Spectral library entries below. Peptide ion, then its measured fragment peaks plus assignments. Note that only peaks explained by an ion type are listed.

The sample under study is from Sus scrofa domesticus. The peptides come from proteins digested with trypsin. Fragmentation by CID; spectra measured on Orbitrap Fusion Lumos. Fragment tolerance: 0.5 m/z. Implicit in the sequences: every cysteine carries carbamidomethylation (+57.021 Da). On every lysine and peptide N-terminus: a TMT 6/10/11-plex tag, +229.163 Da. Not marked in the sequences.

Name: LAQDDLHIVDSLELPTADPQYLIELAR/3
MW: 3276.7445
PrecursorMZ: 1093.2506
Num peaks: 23
511.7 89 b7++
568.4 83 b8++
617.8 123 b9++
657.2 85 b4
675.4 158 b10++
718.8 123 b11++
772.3 110 b5
840.0 999 b13++
885.4 80 b6
896.4 853 b14++
945.2 85 b15++
1102.6 244 y9
1103.6 79 y9 isotope
1117.5 122 b8-H2O
1135.3 81 b8
1217.5 187 y10
1331.6 98 b10-H2O
1389.7 103 y12
1396.0 142 b23++
1486.6 916 y13
1487.6 368 y13 isotope
1599.7 90 y14
1600.6 100 y14 isotope
Match probability: 99%